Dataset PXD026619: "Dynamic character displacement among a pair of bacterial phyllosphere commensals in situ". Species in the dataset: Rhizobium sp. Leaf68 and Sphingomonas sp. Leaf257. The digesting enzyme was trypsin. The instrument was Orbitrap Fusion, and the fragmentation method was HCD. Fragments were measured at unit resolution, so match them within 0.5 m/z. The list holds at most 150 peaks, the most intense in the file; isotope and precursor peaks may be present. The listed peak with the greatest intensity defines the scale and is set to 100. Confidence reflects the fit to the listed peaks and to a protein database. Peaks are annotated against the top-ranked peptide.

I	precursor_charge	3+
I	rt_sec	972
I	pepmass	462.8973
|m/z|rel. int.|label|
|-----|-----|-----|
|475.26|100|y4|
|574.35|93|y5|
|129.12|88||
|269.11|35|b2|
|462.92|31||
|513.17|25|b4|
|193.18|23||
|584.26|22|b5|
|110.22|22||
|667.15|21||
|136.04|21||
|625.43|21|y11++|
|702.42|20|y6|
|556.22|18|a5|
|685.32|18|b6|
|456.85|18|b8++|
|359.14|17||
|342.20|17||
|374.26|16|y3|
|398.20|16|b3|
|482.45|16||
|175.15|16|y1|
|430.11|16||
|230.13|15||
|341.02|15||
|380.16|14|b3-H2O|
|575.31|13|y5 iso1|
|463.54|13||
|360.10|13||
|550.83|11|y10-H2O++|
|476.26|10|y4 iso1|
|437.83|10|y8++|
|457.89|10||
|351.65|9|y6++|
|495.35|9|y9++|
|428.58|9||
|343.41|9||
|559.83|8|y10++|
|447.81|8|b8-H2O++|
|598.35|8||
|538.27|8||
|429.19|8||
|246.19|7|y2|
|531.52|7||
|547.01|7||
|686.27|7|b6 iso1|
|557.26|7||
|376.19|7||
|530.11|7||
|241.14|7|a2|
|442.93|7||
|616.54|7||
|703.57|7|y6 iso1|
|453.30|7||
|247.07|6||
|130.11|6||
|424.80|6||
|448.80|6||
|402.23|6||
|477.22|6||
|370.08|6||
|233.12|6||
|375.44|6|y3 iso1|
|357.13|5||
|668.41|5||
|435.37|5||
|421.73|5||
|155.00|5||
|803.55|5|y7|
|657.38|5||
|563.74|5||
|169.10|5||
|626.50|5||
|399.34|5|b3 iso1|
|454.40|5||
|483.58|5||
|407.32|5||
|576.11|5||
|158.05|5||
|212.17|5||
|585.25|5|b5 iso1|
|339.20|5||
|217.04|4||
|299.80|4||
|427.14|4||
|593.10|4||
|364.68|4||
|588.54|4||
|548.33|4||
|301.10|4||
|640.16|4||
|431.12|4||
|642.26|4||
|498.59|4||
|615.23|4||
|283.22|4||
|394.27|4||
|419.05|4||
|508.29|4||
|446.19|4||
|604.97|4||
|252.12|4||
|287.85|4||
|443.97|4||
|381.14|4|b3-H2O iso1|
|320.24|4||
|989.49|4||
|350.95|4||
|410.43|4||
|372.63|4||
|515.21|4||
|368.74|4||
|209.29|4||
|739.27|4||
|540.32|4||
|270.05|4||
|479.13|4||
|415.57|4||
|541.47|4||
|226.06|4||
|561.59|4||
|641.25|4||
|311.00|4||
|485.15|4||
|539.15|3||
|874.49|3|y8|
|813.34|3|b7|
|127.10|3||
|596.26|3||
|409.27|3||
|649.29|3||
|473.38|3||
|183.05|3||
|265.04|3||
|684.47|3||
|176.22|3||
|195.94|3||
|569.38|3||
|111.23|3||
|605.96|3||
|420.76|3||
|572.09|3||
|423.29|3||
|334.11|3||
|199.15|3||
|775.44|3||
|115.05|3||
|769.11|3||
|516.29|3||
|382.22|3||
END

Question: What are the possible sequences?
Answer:
  HMEDATKVTQAR: 99%

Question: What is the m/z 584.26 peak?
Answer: m/z 584.26 corresponds to b5, i.e. the first 5 residues (HMEDA), charge 1+.

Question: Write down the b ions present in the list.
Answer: b2, b3, b4, b5, b6, b7 and b8.